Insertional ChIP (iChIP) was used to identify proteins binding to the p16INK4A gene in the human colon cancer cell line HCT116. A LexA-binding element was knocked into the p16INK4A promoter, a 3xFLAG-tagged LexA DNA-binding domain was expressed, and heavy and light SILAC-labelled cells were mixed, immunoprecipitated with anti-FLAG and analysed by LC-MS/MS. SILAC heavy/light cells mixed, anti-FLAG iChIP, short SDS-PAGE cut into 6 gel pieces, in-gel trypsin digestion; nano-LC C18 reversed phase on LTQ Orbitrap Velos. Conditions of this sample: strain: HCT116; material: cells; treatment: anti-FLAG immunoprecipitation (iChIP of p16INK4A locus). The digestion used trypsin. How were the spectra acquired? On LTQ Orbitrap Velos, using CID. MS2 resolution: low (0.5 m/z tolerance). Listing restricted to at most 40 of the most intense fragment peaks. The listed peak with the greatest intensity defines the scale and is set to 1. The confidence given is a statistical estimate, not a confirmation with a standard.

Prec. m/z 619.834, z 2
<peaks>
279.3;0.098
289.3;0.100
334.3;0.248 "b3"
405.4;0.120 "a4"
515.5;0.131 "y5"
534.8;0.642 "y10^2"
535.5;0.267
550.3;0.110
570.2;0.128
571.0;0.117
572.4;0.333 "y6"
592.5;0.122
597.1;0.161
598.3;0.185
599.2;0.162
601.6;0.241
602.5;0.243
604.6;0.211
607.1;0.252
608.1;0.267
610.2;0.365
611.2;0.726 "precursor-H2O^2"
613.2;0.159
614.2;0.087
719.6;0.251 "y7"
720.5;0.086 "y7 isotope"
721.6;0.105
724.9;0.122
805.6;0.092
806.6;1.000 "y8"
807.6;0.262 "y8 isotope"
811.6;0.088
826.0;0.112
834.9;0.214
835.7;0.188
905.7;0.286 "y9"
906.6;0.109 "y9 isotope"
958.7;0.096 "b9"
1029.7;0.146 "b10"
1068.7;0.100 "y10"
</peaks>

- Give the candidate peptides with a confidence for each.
  VAYVSFGPHAGK(+6.02)
Confidence: very strong

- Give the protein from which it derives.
  Large ribosomal subunit protein eL14 (RPL14, P50914), residues 12 to 23.

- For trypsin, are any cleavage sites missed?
  No.

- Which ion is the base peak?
  The peak at m/z 806.6 belongs to y8, i.e. the last 8 residues (SFGPHAGK), charge 1+.